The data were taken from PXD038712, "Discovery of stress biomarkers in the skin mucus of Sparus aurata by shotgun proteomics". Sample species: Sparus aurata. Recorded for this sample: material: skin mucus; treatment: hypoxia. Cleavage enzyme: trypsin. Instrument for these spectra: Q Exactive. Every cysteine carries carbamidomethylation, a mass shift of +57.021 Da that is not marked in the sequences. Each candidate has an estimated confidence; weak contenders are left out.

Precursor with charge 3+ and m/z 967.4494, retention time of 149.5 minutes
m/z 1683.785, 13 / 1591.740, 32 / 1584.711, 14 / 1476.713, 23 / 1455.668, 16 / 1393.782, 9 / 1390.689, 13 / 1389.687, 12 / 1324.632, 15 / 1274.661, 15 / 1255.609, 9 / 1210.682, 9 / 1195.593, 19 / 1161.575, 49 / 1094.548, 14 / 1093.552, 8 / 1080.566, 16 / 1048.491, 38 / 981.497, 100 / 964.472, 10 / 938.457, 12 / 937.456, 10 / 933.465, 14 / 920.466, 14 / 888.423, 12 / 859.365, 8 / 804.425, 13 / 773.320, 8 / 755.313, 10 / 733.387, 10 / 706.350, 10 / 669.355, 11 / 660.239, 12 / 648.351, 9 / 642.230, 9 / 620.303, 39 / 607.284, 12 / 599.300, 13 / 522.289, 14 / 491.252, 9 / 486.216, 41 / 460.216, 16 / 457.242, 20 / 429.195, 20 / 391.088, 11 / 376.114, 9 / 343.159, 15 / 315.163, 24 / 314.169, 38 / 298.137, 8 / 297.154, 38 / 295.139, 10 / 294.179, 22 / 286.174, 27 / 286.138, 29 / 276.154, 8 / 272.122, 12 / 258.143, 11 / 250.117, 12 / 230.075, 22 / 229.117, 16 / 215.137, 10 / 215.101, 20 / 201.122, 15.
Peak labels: b2 at 215.101, y2-H2O at 258.143, int(VDG) at 272.122, y2 at 276.154, int(AVD) at 286.138, a3 at 286.174, b3 at 314.169, int(AVDG) at 343.159, int(MED) at 376.114, b4 at 429.195, int(PSQF) at 460.216, b5 at 486.216, y8 2+ at 491.252, y4 at 522.289, b6 at 599.300, int(PSQFF) at 607.284, y5 at 669.355, int(PSQFFV) at 706.350, y8-NH3 at 964.472, y8 at 981.497, y9 at 1080.566, y10 at 1195.593, y11 at 1324.632, y12 at 1455.668, y13 at 1584.711, y14 at 1683.785
Call: (+42.01)-TAVDGLSDSTEVVEMEDVPSQFFVEK (confidence 99%)
Mods: acetylation on the N-terminus
Calculated monoisotopic mass: 2899.3321 Da
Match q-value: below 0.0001
Protein: dipeptidyl-peptidase IV (DPP9, A0A671ULT1)
Organism: Sparus aurata
Observed mass: 2899.326 Da